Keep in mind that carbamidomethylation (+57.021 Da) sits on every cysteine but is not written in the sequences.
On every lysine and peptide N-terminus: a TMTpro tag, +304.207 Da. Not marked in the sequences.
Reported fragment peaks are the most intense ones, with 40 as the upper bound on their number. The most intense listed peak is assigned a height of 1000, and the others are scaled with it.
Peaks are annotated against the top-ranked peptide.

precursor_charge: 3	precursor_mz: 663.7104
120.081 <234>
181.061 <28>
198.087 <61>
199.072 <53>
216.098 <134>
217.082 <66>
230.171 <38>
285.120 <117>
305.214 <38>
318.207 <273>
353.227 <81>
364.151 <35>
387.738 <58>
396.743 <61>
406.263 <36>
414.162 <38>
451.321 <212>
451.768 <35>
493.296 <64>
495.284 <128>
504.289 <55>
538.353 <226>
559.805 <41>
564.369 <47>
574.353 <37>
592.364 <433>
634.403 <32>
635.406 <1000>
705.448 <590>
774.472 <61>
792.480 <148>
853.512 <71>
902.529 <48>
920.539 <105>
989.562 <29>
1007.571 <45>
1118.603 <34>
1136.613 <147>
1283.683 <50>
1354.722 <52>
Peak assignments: y3 635.406, b4 705.448, b3 592.364, y3^2 318.207, imm(F) 120.081, y2 538.353, y1 451.321, b5 792.480, b8 1136.613, int SQ 216.098, b6 920.539, y5 853.512, int SE 217.082, b2 493.296, int SQ-H2O 198.087, b5-H2O 774.472, int SE-H2O 199.072, b10 1354.722, b9 1283.683, b6-H2O 902.529, a3 564.369, b7 1007.571, cleaved tag 305.214, b3-H2O 574.353, b1 406.263, int SEF 364.151, b8-H2O 1118.603, b7-H2O 989.562
First choice: TSVISQSEFAPSK, probability 0.99
PTMs: only the fixed ones
Elemental formula: C76[13C]14H147N17[15N]4O28
Error: +0.9 ppm
Cleavages seen: 12 of 12
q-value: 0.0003
Taxon: Mus musculus
Stretches of unproven order: none

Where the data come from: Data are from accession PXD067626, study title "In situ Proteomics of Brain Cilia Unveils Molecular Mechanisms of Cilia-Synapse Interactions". Species sampled: Mus musculus. The proteins had been digested by trypsin. Dissociation method: HCD.